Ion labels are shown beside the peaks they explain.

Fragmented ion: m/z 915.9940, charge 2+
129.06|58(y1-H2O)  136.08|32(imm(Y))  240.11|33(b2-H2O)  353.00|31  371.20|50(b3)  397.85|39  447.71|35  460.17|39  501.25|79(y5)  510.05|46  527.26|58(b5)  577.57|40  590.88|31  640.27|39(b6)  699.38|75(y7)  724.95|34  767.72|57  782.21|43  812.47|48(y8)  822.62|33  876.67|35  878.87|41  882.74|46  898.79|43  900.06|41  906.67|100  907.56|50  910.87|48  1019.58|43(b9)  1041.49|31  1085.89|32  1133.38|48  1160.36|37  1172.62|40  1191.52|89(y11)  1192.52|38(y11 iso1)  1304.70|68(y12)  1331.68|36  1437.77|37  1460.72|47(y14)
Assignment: KEIGVITYDIPTPAGEK (more likely than not, 65%); KELGVITYDIPTPAGEK (less likely, 25%)
I/L variants: identical fragment masses.
Precursor neutral mass: 1829.973 Da

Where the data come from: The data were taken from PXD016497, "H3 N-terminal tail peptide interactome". The sample analysed here came from Xenopus laevis. Protein digestion was performed with trypsin. Acquisition details: instrument Orbitrap Fusion, fragmentation HCD. MS2 resolution: low (0.5 m/z tolerance).